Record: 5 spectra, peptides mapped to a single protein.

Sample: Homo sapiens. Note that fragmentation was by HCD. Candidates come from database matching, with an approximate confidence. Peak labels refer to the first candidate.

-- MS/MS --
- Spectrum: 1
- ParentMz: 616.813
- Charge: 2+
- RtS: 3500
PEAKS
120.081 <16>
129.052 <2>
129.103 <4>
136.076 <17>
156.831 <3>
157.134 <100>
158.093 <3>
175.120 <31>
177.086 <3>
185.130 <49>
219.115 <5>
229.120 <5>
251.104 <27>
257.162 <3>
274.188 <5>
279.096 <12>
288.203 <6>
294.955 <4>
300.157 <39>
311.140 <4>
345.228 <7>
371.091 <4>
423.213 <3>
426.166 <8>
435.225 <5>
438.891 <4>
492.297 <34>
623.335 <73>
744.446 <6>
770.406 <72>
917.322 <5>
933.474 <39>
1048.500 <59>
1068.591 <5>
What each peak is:
175.120	y1 +R
274.188	y2 +V
345.228	y3 +A
492.297	y4 +F
623.335	y5 +M
770.406	y6 +F
933.474	y7 +Y
1048.500	y8 +D
185.130	b2 +AL
300.157	b3 +D
158.093	y1-NH3
257.162	y2-NH3
157.134	a2
219.115	int(FA)
229.120	int(LD)
311.140	int(YF)
426.166	int(DYF)
120.081	imm F
136.076	imm Y
Rank 1: ALDYFMFAVR [high, 99%]

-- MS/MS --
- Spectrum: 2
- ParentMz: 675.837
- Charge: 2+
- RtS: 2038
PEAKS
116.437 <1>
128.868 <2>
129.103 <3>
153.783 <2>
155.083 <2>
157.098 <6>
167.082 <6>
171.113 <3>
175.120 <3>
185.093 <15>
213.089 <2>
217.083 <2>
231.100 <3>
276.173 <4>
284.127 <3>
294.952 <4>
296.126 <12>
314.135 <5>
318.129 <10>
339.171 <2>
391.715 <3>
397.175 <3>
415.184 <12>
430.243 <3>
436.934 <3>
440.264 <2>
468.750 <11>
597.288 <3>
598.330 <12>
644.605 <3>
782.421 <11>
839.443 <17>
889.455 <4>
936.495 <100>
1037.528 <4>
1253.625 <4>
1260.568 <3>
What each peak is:
175.120	y1 +R
430.243	y4 +GPT
598.330	y6 +PA
782.421	y8 +PS
391.715	y8 2+
839.443	y9 +G
936.495	y10 +P
468.750	y10 2+
1253.625	y13 +SET
185.093	b2 +PS
314.135	b3 +E
415.184	b4 +T
167.082	b2-H2O
296.126	b3-H2O
397.175	b4-H2O
157.098	a2
155.083	int(PG)
213.089	int(ET-H2O)
217.083	int(SE)
231.100	int(ET)
318.129	int(SET)
339.171	int(PGPS)
Rank 1: PSETPGPSPAGPTR [high, 99%]

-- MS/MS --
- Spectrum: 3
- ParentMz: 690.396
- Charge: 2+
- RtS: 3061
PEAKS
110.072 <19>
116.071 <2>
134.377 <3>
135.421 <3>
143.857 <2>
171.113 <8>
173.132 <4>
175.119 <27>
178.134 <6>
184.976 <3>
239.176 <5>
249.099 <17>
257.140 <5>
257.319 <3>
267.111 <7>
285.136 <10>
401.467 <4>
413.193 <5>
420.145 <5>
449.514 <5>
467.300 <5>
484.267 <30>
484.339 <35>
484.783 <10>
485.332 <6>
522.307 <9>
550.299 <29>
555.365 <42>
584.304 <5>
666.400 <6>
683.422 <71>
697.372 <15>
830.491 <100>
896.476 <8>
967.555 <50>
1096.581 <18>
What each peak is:
175.119	y1 +R
555.365	y5
683.422	y6 +Q
830.491	y7 +F
967.555	y8 +H
1096.581	y9 +E
171.113	b2 +LG
550.299	b5 +LEH
697.372	b6 +F
896.476	b8 +QA
467.300	y4-NH3
666.400	y6-NH3
522.307	a5
249.099	int(EH-H2O)
257.140	int(HF-CO)
267.111	int(EH)
285.136	int(HF)
413.193	int(HFQ)
110.072	imm H
Rank 1: LGLEHFQAPLVR [high, 99%]

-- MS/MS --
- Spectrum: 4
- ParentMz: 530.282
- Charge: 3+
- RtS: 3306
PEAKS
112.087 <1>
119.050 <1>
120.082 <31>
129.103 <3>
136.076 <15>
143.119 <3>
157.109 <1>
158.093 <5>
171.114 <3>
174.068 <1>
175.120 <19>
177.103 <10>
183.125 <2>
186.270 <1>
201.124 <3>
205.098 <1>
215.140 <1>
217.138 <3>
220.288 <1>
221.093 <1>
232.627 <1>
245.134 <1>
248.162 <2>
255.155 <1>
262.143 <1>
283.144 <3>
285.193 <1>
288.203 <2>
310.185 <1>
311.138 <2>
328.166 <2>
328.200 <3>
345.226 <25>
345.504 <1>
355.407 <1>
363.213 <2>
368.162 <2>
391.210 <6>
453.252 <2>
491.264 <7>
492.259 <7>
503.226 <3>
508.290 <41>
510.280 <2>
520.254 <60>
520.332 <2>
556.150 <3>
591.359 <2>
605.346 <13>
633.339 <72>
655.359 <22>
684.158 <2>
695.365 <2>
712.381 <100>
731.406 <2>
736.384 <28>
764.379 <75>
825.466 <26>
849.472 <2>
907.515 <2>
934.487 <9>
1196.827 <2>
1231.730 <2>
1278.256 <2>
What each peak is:
175.120	y1 +R
288.203	y2 +I
345.226	y3 +G
508.290	y4 +Y
655.359	y5 +F
712.381	y6 +G
825.466	y7 +L
391.210	b3 +RAY
520.254	b4 +E
633.339	b5 +L
764.379	b6 +M
934.487	b8 +LG
157.109	y1-H2O
158.093	y1-NH3
328.200	y3-NH3
491.264	y4-NH3
503.226	b4-NH3
363.213	a3
492.259	a4
605.346	a5
736.384	a6
143.119	int(LG-CO)
171.114	int(LG)
177.103	int(GF-CO)
205.098	int(GF)
217.138	int(LM-CO)
221.093	int(YG)
245.134	int(LM)
283.144	int(FY-CO)
311.138	int(FY)
368.162	int(GFY)
112.087	imm R-NH3
120.082	imm F
136.076	imm Y
Rank 1: RAYELMLGFYGIR [high, 99%]

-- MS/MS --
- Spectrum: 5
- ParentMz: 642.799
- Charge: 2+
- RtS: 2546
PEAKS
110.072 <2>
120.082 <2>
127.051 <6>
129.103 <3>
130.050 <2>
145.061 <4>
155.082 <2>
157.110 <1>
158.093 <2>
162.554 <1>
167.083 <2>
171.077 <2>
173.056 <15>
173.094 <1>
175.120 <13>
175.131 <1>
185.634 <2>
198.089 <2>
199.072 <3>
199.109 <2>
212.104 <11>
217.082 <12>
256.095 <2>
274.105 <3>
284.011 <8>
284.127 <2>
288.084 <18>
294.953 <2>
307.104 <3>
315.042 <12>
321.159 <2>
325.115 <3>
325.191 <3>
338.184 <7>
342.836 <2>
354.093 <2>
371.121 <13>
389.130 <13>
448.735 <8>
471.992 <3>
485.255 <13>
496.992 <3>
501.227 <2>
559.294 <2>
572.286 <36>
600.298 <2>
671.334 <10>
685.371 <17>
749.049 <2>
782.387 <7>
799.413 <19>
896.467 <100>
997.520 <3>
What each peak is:
175.120	y1 +R
338.184	y2 +Y
485.255	y3 +F
572.286	y4 +S
685.371	y5 +L
799.413	y6 +N
896.467	y7 +P
448.735	y7 2+
997.520	y8 +T
173.056	b2 +N[Deamidated]G
288.084	b3 +D
389.130	b4 +T
157.110	y1-H2O
158.093	y1-NH3
321.159	y2-NH3
782.387	y6-NH3
371.121	b4-H2O
145.061	a2
199.072	int(DT-H2O)
199.109	int(TP)
212.104	int(PN)
217.082	int(DT)
256.095	int(GDT-H2O)
274.105	int(GDT)
325.191	int(PNL)
559.294	int(PNLSF)
120.082	imm F
Rank 1: N[Deamidated]GDTPNLSFYR [high, 99%]

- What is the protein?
  Opioid growth factor receptor (OGFR, Q9NZT2).

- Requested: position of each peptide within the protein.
  NGDTPNLSFYR (88-98), RAYELMLGFYGIR (169-181), LGLEHFQAPLVR (223-234), ALDYFMFAVR (253-262), PSETPGPSPAGPTR (578-591).

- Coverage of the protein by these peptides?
  60 of 677 residues (9%).